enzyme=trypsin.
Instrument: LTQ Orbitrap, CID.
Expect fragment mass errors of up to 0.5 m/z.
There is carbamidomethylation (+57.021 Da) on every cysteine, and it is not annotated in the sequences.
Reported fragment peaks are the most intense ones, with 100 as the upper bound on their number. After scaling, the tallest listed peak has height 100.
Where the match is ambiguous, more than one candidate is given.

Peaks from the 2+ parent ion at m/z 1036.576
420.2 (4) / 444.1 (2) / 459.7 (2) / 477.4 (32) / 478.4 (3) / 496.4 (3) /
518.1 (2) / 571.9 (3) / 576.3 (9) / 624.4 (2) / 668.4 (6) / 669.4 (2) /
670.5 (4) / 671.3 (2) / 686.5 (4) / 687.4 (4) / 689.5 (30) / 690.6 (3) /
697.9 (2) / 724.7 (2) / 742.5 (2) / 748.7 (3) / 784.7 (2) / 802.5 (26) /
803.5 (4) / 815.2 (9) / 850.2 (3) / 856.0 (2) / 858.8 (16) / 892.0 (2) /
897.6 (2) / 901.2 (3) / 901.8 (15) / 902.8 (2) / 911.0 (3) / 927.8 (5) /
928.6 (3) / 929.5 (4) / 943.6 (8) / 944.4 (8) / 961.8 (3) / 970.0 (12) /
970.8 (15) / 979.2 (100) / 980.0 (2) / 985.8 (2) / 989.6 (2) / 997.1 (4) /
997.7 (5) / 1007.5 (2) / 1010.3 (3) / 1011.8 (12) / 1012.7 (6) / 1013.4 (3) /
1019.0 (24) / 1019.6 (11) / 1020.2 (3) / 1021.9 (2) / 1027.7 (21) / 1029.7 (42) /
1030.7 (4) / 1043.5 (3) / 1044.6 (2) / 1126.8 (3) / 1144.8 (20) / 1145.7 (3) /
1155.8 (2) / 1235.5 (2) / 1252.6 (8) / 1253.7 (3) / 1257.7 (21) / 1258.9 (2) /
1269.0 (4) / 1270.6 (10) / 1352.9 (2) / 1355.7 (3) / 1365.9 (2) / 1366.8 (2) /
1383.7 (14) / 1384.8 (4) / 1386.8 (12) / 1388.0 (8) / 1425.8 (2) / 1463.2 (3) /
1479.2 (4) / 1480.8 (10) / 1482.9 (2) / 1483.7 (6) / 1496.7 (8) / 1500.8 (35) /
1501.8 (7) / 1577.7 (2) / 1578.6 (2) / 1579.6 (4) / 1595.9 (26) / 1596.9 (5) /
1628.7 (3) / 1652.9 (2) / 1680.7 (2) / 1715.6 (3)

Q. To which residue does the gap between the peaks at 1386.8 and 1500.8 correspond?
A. Delta = 114.0; match: asparagine (N) (residue mass 114.0).

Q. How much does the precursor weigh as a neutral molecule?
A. Mass (neutral) 2071.137 Da, computed as (m/z − 1.00728) × 2.

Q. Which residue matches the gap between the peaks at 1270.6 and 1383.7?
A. Gap of 113.1 observed, consistent with residue mass 113.1 for leucine or isoleucine (L/I).

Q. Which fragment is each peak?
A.
* 420.2 = y4
* 444.1 = b5
* 477.4 = y5
* 478.4 = y5 iso1
* 576.3 = y6
* 668.4 = b7-H2O
* 689.5 = y7
* 690.6 = y7 iso1
* 802.5 = y8
* 803.5 = y8 iso1
* 815.2 = y15 2+ or b8
* 858.8 = y16 2+
* 943.6 = y18 2+
* 970.0 = y19-H2O 2+
* 979.2 = y19 2+
* 1027.7 = precursor-H2O 2+
* 1029.7 = y10
* 1030.7 = y10 iso1
* 1043.5 = b10
* 1044.6 = b10 iso1
* 1144.8 = y11
* 1145.7 = y11 iso1
* 1252.6 = b12-H2O
* 1257.7 = y12
* 1258.9 = y12 iso1
* 1270.6 = b12
* 1365.9 = b13-H2O
* 1383.7 = b13
* 1384.8 = b13 iso1
* 1386.8 = y13
* 1388.0 = y13 iso1
* 1482.9 = y14-H2O
* 1500.8 = y14
* 1501.8 = y14 iso1
* 1595.9 = b15
* 1596.9 = b15 iso1
* 1652.9 = b16

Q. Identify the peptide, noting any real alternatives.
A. DAGLSKNELDKVILVGGSTR
Conf.: 0.99

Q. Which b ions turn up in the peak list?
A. b5, b10, b12, b13, b15 and b16.

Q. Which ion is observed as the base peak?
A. m/z 979.2, ion y19 2+, the last 19 residues (AGLSKNELDKVILVGGSTR), charge 2+.

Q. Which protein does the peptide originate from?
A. Chaperone protein DnaK (dnaK, A0ABY6HHA2, Acetobacterium wieringae), residues 299 to 318; the same sequence is also encoded elsewhere (other genes: 1).

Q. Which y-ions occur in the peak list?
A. y4, y5, y6, y7, y8, y10, y11, y12, y13, y14, y16, y18 and y19.